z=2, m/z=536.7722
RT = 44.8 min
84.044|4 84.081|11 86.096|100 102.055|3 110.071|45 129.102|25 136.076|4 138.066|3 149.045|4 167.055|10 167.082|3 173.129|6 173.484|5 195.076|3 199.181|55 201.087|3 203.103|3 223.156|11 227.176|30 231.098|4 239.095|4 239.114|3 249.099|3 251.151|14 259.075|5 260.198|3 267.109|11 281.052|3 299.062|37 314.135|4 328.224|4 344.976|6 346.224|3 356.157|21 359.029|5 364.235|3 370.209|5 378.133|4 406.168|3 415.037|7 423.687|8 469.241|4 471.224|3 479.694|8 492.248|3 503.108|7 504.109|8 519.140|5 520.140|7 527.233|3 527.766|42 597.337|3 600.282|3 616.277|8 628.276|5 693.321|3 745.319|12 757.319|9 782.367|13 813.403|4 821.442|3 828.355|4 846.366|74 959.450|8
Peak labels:
  356.16 y3+
  469.24 y4+
  616.28 y5+
  745.32 y6+
  846.37 y7+
  423.69 y7++
  959.45 y8+
  227.18 b2+
  328.22 b3+
  492.25 b8++
  201.09 y2-H2O+
  782.37 y7-CH4SO+
  828.36 y7-H2O+
  471.22 y8-H2O++
  199.18 a2+
  527.77 prec-H2O++
  203.10 TE-CO internal
  223.16 IH-CO internal
  231.10 TE internal
  239.11 HE-CO internal
  249.10 HE-H2O internal
  251.15 IH internal
  267.11 HE internal
  378.13 TEM[Oxidation] internal
  527.23 EM[Oxidation]IH internal
  84.04 imm. E-H2O
  86.10 imm. L/I
  102.06 imm. E
  110.07 imm. H
Proposed sequence: LLTEM[Oxidation]IHEA
Confidence in the match: 99%
Chemical formula: C46H77N11O16S | Calculated mass: 1071.5270 Da | Precursor error: +2.6 ppm | Backbone bonds with an ion: 7 of 8 | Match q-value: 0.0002 | Protein match: Mitochondrial-processing peptidase subunit alpha (PMPCA, Q10713) | Residues: 204-212 | Order not shown by the fragments: H7-E8

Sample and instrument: This sample is of Homo sapiens origin. The sample: run type: fraction series; strain: SK-N-MC expressing HLA-A*02:01; material: cells; health: Ewing sarcoma; treatment: interferon gamma; dose: 100 IU/mL; time: 24 h; extract: HLA class I peptides (bb7.2 immunoprecipitation); fraction: 1. Protease: none. MS2 spectra: HCD, acquired on Orbitrap Fusion.